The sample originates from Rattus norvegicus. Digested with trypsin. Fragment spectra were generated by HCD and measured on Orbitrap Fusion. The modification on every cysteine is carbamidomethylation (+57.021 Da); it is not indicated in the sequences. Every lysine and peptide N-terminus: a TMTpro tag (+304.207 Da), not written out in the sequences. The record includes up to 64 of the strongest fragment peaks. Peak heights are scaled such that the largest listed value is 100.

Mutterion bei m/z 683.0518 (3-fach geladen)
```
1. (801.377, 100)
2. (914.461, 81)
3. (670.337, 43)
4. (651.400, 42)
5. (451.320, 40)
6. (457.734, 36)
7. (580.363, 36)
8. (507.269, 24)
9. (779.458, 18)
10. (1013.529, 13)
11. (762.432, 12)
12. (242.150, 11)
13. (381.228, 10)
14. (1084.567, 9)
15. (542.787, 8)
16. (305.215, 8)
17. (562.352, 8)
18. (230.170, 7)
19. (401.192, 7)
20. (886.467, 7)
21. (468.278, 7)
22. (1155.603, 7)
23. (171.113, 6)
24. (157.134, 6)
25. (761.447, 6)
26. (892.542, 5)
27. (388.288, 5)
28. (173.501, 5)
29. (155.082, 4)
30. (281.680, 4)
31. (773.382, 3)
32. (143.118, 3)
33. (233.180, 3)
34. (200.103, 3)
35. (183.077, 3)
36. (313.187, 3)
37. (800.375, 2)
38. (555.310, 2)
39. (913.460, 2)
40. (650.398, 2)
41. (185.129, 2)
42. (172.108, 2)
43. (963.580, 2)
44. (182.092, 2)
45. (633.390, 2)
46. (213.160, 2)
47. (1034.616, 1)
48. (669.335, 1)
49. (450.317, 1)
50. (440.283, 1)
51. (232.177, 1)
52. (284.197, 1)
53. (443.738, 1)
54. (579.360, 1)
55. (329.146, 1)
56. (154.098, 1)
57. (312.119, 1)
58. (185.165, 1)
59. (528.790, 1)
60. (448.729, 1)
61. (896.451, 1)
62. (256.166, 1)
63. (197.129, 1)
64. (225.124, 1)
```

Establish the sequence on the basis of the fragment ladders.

Precursor m/z 683.0518 at 3+ works out to 2046.134 Da neutral mass.

y ladder, read from the C-terminal end, beginning with water plus a proton (19.018):
y1 451.320: +432.302 = K(+304.21)
y2 580.363: +129.043 = E
y3 651.400: +71.037 = A
y4 779.458: +128.058 = Q
y5 892.542: +113.084 = L/I
y6 963.580: +71.038 = A
y7 1034.616: +71.036 = A
The whole peptide (MH+) lies 1012.52 above the last y ion, matching unidentified residues

b-ion series, N-terminus onward, starting at 1.007 (a proton):
b1 468.278: +467.271 = Y with the terminal +304.21
b2 555.310: +87.032 = S
b3 670.337: +115.027 = D
b4 801.377: +131.040 = M
b5 914.461: +113.084 = L/I
b6 1013.529: +99.068 = V
b7 1084.567: +71.038 = A
b8 1155.603: +71.036 = A

The peptide in the match is YSDMIVAAIQAEK, at 2046.132 Da by calculation. Telling L from I takes more than these masses.

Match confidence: 99%
Fragment annotation: int VA-CO at 143.118 | int AI-CO at 157.134 | int VA at 171.113 | int QA-CO at 172.108 | int AI at 185.129 | int IV-CO at 185.165 | int QA at 200.103 | int IV at 213.160 | int IQ at 242.150 | int AAI at 256.166 | y2-H2O 2+ at 281.680 | int IVA at 284.197 | whole tag at 305.215 | int AIQ at 313.187 | int QAE at 329.146 | y4-H2O 2+ at 381.228 | a1 at 440.283 | y1 at 451.320 | b1 at 468.278 | b2 at 555.310 | y2-H2O at 562.352 | y2 at 580.363 | y3-H2O at 633.390 | y3 at 651.400 | b3 at 670.337 | y4-H2O at 761.447 | y4-NH3 at 762.432 | a4 at 773.382 | y4 at 779.458 | b4 at 801.377 | a5 at 886.467 | y5 at 892.542 | b5-H2O at 896.451 | b5 at 914.461 | y6 at 963.580 | b6 at 1013.529 | y7 at 1034.616 | b7 at 1084.567 | b8 at 1155.603